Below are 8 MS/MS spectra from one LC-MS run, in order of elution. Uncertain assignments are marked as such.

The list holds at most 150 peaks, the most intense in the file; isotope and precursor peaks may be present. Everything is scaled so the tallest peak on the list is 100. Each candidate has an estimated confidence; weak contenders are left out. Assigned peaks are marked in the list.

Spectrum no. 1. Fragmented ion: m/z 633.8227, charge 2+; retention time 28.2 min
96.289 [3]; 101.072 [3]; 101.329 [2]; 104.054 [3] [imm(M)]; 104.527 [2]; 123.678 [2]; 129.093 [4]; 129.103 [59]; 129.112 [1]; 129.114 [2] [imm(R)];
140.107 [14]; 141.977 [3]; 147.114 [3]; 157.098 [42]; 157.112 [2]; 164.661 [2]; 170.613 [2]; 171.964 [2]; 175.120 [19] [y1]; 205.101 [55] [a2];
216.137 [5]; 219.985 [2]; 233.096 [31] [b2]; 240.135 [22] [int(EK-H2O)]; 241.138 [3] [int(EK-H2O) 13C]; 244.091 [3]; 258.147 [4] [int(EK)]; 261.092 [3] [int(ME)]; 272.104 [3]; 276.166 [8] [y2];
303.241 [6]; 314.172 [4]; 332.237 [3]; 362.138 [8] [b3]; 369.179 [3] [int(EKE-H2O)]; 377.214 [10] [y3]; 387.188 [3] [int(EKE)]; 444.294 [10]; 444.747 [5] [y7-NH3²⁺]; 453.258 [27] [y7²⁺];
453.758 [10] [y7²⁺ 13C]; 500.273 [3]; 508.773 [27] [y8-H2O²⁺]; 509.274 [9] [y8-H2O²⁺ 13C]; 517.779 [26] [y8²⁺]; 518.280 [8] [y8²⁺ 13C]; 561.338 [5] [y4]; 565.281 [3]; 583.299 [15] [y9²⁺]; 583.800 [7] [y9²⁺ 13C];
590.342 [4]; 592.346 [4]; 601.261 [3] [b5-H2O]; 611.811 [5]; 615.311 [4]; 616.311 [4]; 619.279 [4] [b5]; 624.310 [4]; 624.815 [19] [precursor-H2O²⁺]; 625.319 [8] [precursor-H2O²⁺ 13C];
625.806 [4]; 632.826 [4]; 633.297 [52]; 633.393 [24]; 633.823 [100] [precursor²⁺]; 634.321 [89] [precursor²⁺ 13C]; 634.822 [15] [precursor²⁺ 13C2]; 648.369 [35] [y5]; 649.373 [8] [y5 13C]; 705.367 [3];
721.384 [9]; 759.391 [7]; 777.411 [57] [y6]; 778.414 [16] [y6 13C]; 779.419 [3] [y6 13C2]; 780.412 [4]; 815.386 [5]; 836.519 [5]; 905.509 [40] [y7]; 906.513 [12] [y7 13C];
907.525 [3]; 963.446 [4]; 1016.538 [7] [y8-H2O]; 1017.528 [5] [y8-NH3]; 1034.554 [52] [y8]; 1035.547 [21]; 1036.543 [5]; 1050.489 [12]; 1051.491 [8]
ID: TMEKESK(+56.03)TTR
Confidence in the match: 90%
Theoretical neutral mass: 1265.6286 Da
Species: Homo sapiens
Order taken from the database: none

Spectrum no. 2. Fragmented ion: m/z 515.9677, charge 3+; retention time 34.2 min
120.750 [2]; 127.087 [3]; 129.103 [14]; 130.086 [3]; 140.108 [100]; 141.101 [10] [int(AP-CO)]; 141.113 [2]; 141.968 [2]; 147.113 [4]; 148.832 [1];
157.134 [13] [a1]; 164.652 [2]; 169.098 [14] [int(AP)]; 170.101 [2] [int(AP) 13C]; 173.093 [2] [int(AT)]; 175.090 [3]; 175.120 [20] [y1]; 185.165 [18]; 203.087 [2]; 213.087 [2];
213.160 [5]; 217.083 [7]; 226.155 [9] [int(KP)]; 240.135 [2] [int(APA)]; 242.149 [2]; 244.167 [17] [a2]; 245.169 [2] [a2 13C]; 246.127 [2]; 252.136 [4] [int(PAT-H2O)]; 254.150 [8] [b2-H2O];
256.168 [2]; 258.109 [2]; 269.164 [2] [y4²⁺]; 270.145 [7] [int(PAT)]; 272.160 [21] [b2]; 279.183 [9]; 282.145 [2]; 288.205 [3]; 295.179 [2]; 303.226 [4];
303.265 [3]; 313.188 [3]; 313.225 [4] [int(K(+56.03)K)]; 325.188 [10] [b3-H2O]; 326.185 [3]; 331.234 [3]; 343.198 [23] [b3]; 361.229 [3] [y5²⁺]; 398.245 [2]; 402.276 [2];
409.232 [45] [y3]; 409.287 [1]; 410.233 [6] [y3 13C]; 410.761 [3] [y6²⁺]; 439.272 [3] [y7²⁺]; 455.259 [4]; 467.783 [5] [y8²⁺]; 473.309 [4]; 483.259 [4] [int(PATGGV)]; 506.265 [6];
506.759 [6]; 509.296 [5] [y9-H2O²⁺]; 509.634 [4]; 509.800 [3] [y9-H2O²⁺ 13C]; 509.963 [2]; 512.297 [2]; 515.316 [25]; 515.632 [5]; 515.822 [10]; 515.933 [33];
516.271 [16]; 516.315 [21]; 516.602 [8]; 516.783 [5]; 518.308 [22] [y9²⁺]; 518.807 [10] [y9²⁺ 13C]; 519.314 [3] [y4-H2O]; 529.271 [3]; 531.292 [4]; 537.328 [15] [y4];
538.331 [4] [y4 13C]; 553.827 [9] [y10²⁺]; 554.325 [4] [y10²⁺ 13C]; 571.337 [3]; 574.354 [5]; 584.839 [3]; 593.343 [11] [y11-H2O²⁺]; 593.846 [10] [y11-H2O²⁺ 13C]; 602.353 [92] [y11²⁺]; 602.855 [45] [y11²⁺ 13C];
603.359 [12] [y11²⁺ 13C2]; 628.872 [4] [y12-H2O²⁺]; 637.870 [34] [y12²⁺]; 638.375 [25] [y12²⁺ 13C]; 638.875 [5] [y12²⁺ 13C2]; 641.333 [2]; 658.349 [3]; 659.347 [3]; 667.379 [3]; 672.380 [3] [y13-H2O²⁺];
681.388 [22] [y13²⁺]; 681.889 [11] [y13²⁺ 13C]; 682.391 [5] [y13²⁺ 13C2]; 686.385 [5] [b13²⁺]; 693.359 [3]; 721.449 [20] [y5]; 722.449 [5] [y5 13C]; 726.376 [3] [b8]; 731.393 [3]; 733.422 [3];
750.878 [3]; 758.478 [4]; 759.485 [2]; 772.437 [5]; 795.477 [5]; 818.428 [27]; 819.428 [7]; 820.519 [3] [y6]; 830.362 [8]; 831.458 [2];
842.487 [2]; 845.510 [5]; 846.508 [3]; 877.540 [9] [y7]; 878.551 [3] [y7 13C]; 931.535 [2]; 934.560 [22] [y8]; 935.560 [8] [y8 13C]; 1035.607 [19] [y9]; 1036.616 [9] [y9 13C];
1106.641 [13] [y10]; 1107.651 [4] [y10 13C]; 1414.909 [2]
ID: K(+56.03)SAPATGGVK(+56.03)KPHR
Confidence in the match: 80%
Alternatives: K(+56.03)SAPATGGVKK(+56.03)PHR 10%

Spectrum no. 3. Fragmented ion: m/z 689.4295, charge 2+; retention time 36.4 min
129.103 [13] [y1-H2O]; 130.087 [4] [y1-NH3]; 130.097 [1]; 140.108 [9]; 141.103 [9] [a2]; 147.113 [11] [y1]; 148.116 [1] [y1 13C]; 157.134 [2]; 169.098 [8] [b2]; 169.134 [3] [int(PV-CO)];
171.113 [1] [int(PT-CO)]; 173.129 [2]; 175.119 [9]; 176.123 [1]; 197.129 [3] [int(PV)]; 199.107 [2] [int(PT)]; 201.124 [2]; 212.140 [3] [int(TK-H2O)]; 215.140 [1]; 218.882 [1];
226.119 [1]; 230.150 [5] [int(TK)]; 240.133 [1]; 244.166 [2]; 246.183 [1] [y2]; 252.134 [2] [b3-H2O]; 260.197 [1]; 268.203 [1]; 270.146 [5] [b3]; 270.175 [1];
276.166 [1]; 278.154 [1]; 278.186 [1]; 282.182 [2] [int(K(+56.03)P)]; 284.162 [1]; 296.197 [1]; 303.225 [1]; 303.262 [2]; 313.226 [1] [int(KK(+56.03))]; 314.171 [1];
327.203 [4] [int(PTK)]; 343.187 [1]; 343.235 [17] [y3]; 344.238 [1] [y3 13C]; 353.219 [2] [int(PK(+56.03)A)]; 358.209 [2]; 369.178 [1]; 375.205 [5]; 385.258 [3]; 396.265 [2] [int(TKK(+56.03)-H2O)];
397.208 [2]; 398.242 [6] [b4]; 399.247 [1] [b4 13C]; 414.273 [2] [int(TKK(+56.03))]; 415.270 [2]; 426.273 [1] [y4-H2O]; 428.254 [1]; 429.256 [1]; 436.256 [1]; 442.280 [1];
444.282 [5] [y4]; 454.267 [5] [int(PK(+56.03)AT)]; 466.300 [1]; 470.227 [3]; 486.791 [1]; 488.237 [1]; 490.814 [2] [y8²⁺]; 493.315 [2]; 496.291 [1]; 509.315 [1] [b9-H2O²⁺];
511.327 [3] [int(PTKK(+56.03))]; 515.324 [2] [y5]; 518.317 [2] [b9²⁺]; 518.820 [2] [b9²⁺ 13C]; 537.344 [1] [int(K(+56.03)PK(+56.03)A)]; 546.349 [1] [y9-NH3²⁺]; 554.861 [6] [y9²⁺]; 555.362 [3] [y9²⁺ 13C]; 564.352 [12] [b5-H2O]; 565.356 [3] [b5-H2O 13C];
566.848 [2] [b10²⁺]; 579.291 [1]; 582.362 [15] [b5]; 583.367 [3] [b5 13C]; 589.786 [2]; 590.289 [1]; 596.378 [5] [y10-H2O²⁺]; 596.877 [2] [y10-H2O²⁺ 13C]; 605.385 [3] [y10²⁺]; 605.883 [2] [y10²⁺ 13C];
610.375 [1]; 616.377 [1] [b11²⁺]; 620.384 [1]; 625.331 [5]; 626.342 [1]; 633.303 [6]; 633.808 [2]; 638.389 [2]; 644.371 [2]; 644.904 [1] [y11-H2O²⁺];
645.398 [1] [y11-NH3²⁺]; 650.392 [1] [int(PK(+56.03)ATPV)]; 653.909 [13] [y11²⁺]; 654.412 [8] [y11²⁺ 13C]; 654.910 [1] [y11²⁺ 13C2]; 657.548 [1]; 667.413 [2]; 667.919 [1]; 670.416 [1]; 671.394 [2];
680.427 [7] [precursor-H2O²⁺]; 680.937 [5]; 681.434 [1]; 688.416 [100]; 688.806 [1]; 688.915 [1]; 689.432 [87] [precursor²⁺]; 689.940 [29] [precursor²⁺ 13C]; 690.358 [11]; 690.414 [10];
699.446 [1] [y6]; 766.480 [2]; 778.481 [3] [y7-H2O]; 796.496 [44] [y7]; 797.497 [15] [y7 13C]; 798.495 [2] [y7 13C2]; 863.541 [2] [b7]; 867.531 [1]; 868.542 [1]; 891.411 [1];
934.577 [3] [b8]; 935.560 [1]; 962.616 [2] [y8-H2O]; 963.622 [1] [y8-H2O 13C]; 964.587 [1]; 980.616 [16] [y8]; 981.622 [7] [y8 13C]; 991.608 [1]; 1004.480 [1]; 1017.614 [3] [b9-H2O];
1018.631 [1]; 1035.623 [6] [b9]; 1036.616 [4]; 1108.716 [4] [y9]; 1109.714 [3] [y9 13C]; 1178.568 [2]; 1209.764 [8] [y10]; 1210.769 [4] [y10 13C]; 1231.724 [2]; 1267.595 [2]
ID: APTKK(+56.03)PK(+56.03)ATPVK
Confidence in the match: 90%
Theoretical neutral mass: 1376.8391 Da
Species: Homo sapiens
Order taken from the database: none

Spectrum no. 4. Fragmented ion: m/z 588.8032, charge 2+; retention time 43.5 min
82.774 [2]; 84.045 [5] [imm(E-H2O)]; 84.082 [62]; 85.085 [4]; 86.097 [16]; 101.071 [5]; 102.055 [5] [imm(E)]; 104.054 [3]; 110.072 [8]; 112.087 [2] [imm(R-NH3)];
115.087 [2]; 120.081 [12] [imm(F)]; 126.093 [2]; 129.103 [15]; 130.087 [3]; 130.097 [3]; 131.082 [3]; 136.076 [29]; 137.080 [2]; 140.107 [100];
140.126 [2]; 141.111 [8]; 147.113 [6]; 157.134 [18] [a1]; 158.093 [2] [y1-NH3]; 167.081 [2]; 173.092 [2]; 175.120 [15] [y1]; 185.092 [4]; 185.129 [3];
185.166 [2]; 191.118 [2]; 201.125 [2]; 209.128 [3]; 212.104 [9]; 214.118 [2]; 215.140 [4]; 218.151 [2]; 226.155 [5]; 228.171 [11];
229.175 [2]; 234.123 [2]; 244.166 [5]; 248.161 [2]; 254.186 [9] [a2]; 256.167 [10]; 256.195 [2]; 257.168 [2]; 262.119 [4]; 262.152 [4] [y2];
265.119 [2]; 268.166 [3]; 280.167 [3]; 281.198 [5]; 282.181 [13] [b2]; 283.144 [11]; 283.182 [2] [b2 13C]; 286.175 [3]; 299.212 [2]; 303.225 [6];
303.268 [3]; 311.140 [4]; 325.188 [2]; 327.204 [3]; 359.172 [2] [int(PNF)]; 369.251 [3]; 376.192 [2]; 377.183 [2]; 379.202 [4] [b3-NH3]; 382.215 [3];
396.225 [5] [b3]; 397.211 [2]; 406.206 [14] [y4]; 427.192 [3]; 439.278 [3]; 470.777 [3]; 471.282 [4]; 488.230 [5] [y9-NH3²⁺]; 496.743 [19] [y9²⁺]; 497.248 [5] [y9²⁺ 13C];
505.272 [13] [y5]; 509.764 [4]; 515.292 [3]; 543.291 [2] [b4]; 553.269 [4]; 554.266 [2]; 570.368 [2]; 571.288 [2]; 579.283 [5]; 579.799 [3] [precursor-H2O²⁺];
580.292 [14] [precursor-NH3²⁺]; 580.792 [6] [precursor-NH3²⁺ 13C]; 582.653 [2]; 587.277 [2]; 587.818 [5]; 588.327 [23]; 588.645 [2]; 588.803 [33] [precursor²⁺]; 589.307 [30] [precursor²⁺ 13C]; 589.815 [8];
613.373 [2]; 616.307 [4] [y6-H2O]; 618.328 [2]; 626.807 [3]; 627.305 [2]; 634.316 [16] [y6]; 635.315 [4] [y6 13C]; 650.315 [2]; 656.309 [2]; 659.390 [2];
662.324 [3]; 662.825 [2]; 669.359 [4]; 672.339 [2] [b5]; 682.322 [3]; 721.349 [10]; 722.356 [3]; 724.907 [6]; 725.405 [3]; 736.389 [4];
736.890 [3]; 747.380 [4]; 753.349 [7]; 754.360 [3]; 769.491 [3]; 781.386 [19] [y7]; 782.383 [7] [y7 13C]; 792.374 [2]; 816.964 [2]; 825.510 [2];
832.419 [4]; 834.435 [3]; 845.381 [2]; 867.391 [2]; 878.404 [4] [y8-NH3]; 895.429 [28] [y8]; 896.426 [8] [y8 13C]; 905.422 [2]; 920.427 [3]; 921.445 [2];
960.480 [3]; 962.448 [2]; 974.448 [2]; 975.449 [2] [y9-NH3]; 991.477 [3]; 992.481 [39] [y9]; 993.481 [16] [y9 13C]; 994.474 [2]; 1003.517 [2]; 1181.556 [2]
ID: K(+56.03)PNFEVGSSR
Confidence in the match: 85%
Theoretical neutral mass: 1175.5935 Da
Species: Homo sapiens
Order taken from the database: G7-S8

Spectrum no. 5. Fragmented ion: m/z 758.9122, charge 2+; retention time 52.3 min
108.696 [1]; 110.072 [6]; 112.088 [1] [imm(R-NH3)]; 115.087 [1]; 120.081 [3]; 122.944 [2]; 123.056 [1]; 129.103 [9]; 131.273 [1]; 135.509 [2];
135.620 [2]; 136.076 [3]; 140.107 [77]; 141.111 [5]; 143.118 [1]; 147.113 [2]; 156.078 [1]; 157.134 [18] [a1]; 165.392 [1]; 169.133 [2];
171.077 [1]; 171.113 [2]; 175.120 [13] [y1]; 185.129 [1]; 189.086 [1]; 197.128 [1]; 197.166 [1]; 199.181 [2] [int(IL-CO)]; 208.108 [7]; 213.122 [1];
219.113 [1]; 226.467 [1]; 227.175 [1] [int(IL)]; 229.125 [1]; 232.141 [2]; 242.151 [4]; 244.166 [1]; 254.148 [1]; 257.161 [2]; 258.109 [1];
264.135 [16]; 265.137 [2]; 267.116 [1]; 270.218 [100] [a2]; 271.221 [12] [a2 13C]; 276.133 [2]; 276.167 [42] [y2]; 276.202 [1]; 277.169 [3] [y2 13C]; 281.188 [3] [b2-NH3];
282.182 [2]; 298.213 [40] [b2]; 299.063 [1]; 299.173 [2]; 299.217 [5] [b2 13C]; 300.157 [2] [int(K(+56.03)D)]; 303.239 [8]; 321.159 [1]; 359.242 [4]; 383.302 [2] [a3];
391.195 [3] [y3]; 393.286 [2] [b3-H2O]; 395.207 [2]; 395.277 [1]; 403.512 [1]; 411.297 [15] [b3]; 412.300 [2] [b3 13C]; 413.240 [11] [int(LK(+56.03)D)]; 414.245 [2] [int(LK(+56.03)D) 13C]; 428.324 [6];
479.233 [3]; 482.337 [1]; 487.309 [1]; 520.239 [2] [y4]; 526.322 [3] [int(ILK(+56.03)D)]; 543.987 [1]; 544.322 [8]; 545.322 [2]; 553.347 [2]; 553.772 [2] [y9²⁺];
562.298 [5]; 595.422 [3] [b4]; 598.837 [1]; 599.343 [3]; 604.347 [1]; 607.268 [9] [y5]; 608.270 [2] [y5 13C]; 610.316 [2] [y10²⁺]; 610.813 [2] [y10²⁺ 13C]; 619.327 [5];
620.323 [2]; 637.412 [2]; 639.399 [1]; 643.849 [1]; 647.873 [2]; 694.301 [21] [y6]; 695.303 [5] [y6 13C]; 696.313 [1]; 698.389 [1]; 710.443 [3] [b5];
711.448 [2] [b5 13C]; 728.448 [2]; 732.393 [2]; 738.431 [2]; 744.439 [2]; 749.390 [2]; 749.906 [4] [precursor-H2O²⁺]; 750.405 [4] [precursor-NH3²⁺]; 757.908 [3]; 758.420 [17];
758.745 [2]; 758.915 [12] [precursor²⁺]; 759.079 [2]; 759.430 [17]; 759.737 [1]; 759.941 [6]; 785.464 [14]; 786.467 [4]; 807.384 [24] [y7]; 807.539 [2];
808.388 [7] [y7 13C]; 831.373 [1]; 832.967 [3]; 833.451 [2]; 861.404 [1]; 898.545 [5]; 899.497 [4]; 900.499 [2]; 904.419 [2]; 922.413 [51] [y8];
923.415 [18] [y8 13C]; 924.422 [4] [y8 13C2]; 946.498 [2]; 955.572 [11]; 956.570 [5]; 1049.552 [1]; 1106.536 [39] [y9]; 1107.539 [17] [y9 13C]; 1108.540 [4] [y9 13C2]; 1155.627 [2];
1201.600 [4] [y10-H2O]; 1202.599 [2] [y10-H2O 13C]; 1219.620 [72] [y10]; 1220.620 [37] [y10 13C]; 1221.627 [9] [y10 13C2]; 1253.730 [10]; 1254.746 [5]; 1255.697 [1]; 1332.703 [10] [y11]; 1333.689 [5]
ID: K(+56.03)ILK(+56.03)DLSSEDTR
Confidence in the match: 90%
Theoretical neutral mass: 1515.8144 Da
Species: Homo sapiens
Order taken from the database: none

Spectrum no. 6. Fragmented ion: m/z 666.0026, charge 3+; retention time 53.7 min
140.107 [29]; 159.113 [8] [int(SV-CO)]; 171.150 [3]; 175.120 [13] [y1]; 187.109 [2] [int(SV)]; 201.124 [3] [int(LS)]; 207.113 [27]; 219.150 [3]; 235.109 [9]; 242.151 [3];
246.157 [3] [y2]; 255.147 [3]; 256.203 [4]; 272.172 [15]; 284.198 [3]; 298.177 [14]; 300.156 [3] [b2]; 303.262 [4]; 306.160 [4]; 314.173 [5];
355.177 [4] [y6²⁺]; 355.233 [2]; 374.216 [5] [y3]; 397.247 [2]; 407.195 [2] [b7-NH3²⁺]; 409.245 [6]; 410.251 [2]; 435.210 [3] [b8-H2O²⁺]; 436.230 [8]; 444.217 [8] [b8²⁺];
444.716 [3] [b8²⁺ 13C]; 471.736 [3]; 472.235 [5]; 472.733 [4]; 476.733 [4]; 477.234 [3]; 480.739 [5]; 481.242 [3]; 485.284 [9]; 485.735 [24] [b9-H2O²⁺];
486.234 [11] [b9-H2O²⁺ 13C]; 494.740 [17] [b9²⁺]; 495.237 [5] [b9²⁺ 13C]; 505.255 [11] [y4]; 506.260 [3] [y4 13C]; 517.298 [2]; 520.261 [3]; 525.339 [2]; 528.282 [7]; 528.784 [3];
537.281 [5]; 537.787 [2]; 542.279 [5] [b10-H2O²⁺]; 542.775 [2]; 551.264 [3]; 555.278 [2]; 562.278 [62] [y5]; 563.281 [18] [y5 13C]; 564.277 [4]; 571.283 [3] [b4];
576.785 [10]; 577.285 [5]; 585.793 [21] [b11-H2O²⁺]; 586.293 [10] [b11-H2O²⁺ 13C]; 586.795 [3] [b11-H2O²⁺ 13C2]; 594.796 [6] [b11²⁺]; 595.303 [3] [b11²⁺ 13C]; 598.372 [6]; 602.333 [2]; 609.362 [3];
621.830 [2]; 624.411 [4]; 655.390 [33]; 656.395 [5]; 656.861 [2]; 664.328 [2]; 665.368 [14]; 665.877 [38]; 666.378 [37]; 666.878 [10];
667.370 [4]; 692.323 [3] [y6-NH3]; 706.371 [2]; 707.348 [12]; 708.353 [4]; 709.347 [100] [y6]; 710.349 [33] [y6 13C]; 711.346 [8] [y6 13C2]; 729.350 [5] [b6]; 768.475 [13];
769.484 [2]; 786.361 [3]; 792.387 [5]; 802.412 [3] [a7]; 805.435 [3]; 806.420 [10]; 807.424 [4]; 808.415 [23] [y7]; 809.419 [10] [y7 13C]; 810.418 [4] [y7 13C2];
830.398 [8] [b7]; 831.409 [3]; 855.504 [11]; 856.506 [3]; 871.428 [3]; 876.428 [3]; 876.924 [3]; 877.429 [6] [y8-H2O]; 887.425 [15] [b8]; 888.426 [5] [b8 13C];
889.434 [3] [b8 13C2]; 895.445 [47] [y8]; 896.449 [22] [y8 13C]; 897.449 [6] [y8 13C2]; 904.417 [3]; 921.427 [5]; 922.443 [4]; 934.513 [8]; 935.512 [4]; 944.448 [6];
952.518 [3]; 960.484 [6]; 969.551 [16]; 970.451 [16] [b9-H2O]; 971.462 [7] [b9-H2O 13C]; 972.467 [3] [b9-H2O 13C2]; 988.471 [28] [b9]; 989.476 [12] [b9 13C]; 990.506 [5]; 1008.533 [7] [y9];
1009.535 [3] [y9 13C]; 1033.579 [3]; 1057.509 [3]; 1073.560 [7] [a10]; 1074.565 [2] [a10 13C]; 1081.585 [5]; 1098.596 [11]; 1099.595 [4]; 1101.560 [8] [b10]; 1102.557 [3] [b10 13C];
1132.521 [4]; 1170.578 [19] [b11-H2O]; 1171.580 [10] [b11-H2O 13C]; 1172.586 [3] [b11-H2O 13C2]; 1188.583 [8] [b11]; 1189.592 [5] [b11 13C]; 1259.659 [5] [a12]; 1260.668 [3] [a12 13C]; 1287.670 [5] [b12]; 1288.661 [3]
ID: K(+56.03)DDRTGTGTLSVFGMQAR
Confidence in the match: 90%
Theoretical neutral mass: 1994.9844 Da
Species: Homo sapiens
Order taken from the database: K1-D2, D3-R4, T5-G6

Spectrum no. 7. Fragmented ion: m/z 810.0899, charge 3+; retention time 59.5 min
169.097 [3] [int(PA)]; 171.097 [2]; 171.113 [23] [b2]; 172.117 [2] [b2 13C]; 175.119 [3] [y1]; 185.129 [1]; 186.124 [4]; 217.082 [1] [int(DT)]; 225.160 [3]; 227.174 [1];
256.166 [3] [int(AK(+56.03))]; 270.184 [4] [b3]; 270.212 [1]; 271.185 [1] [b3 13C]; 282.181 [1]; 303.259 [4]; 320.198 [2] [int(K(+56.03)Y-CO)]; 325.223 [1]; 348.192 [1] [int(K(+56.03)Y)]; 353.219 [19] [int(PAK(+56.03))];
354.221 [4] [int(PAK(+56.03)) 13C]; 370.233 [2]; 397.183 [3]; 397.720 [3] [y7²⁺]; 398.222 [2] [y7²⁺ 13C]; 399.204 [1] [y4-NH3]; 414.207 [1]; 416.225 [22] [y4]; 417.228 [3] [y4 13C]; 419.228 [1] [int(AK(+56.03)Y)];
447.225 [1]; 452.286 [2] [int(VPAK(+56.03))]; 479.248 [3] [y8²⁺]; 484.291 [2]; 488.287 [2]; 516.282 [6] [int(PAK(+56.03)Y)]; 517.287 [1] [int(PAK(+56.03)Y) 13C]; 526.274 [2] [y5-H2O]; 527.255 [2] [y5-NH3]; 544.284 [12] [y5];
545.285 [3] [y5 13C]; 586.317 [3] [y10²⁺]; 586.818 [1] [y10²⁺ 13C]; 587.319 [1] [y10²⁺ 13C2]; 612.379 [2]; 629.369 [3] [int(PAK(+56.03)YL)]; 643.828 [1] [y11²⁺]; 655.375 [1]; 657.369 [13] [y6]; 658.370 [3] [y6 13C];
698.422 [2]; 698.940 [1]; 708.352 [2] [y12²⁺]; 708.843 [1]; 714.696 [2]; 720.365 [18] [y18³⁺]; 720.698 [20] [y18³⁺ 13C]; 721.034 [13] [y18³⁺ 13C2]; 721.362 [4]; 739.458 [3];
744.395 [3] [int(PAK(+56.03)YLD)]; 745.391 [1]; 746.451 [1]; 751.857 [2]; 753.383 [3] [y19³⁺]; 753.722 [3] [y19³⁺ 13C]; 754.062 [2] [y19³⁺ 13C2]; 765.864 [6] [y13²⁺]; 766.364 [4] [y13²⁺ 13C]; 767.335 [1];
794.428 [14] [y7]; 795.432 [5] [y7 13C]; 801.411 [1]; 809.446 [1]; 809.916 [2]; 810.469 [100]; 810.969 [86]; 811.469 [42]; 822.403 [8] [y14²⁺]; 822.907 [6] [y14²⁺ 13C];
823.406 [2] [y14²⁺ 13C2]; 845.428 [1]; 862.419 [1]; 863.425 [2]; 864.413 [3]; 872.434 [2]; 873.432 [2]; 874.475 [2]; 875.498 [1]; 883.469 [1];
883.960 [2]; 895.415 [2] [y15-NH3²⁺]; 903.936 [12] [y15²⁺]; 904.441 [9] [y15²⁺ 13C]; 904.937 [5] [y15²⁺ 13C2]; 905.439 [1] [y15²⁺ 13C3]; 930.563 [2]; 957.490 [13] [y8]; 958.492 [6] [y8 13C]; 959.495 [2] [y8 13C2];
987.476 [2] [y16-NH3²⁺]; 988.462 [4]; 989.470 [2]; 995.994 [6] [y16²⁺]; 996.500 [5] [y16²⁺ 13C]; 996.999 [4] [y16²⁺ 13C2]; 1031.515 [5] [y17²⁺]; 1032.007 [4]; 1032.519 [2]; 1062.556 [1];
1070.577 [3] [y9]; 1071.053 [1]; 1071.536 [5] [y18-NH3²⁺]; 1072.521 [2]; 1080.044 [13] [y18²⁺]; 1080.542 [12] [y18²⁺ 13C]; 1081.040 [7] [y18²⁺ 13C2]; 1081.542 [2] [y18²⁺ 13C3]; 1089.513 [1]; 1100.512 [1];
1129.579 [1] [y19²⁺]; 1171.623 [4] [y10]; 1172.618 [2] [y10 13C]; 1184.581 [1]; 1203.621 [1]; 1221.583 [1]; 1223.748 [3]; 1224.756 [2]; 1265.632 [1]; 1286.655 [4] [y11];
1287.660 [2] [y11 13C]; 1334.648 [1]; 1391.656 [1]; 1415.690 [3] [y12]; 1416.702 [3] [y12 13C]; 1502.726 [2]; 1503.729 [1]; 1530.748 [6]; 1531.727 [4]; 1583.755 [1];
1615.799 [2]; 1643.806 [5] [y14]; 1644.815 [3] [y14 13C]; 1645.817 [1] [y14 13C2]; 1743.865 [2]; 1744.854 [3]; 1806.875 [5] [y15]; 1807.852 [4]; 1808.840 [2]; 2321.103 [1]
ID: AVVPAK(+56.03)YLDEDTIYHLQPSGR
Confidence in the match: 90%
Theoretical neutral mass: 2427.2434 Da
Species: Homo sapiens
Order taken from the database: A1-V2, P18-G20

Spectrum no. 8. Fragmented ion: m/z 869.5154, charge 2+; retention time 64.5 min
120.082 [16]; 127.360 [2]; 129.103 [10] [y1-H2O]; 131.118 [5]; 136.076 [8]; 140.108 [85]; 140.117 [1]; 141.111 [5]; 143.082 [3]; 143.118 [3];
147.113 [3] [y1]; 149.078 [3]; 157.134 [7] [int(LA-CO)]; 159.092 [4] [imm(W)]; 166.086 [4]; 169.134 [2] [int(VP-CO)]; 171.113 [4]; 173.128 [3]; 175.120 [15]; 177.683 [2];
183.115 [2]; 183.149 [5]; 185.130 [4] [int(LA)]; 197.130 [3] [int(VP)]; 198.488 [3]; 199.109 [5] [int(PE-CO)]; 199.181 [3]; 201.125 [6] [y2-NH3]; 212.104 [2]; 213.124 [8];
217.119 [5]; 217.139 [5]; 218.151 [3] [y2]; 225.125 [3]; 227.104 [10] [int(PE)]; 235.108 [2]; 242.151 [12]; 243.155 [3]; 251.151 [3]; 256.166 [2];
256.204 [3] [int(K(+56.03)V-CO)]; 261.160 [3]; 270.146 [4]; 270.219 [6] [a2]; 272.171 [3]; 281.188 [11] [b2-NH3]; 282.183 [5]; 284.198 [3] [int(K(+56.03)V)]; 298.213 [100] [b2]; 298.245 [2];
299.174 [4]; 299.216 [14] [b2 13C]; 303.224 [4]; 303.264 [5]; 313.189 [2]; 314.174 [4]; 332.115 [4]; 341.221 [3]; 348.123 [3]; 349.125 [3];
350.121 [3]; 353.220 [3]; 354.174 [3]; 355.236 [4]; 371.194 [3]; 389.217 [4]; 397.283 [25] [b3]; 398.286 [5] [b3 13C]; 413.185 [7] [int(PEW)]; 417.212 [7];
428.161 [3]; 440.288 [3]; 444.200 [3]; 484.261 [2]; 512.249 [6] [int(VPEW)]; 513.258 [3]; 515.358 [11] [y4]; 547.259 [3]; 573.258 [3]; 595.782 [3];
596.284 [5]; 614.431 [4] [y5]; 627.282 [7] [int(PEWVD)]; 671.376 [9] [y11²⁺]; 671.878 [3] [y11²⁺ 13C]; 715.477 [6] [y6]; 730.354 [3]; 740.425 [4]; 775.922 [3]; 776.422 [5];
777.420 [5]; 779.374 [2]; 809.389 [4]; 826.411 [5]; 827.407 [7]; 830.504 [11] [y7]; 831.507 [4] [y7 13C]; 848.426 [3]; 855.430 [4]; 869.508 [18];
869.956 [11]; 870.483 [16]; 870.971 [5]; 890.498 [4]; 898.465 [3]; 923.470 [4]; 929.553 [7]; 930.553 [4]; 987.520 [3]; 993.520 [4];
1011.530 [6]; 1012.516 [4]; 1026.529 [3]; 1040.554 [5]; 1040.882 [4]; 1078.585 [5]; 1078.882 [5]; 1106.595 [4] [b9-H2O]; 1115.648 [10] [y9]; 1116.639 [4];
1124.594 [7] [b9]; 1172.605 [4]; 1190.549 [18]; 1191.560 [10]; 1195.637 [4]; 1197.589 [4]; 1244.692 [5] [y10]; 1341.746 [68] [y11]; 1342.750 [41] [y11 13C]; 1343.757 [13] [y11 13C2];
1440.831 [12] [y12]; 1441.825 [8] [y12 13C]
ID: LK(+56.03)VPEWVDTVK(+56.03)LAK
Confidence in the match: 90%
Theoretical neutral mass: 1737.0077 Da
Species: Homo sapiens
Order taken from the database: L1-K2, W6-V7, K11-L12

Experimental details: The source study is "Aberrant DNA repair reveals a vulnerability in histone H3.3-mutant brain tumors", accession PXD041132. The sample was prepared from Homo sapiens. Total extracts run on SDS-PAGE; histone and SNAP-H3.3 bands excised, propionylated, trypsin digested, C8 StageTip cleaned; C18 nanoLC 50-min gradient, Q Exactive HF DDA top10. Sample details: strain: U2OS; material: cells (histone gel bands from total extract). For digestion, trypsin was used. Fragmentation was carried out by HCD, with Q Exactive HF as the instrument.